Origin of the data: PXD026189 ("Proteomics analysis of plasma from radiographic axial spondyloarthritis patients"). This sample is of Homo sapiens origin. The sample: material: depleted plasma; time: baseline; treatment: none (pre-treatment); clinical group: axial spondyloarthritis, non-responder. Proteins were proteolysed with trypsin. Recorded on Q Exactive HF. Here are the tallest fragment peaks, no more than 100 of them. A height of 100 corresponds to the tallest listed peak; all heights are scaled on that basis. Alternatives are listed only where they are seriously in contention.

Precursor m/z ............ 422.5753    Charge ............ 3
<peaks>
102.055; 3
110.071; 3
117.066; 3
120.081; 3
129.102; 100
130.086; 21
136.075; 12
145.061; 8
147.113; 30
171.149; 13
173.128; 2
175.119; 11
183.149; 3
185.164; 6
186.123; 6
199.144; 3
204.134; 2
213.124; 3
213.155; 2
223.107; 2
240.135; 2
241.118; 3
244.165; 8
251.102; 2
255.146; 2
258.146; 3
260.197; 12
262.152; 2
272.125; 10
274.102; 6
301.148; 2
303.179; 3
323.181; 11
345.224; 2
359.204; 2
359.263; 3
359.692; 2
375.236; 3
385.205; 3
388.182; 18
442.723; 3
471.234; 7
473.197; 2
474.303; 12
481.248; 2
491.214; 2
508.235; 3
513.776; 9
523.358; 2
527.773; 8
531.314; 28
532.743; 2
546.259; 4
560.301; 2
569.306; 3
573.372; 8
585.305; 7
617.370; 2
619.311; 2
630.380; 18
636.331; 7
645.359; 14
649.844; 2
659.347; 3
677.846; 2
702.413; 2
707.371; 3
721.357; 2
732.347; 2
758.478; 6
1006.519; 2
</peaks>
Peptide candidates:
#1 KESYKVGDVLK (very high)
Mods: none; Formula: C57H96N14O18; Calculated monoisotopic mass: 1264.7027 Da; Explained intensity: 55%; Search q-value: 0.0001; Taxon: Homo sapiens; Precursor neutral mass: 1264.704 Da; Order not fixed by the main ion series: S3-Y4, G7-D8
Annotated peaks: 147.113 -> y1 | 260.197 -> y2 | 359.263 -> y3 | 531.314 -> y5 | 630.380 -> y6 | 758.478 -> y7 | 569.306 -> y10++ | 258.146 -> b2 | 508.235 -> b4 | 636.331 -> b5 | 1006.519 -> b9 | 560.301 -> b10++ | 129.102 -> y1-H2O | 130.086 -> y1-NH3 | 240.135 -> b2-H2O | 241.118 -> b2-NH3 | 491.214 -> b4-NH3 | 619.311 -> b5-NH3 | 359.204 -> b6-H2O++ | 359.692 -> b6-NH3++ | 272.125 -> internal VGD | 385.205 -> internal GDVL | 102.055 -> imm E | 136.075 -> imm Y